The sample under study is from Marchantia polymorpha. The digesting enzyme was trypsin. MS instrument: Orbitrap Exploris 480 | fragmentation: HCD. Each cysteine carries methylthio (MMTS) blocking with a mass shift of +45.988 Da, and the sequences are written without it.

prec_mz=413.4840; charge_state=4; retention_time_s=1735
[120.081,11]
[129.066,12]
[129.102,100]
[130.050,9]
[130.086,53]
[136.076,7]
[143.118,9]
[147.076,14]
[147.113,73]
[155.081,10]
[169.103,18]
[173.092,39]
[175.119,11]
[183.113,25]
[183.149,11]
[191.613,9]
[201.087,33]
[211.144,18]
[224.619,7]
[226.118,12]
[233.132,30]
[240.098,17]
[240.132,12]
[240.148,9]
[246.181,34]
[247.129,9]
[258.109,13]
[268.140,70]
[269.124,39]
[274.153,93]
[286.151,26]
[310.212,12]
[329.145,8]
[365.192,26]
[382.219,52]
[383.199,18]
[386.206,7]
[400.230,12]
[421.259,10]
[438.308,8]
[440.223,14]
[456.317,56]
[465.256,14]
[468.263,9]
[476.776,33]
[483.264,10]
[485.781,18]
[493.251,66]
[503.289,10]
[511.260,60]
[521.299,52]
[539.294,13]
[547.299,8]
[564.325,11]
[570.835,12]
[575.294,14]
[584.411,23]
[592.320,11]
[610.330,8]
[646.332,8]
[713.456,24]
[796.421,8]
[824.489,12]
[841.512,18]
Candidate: ERPQVAEQEKPIVK
Estimated confidence: near certain, 99%
Monoisotopic mass: 1649.9101 Da
Intensity explained: 72%
Bonds covered: 11 of 13
Measured neutral mass: 1649.907 Da
Fragment matches: 129.102 -> y1-H2O, 130.086 -> y1-NH3, 147.113 -> y1, 173.092 -> int AE-CO, 183.149 -> int PI-CO, 201.087 -> int AE, 211.144 -> int PI, 226.118 -> int PQ, 240.098 -> int EQ-H2O, 246.181 -> y2, 247.129 -> b4-H2O++, 258.109 -> int EQ, 268.140 -> b2-H2O, 269.124 -> b2-NH3, 286.151 -> b2, 310.212 -> int PIV, 329.145 -> int AEQ, 365.192 -> b3-H2O, 382.219 -> int RPQ, 383.199 -> b3, 421.259 -> y7++, 438.308 -> y4-H2O, 456.317 -> y4, 476.776 -> y8-H2O++, 483.264 -> a4, 485.781 -> y8++, 493.251 -> b4-H2O, 511.260 -> b4, 521.299 -> y9++, 570.835 -> y10++, 584.411 -> y5, 592.320 -> b5-H2O, 610.330 -> b5, 713.456 -> y6, 824.489 -> y7-NH3, 841.512 -> y7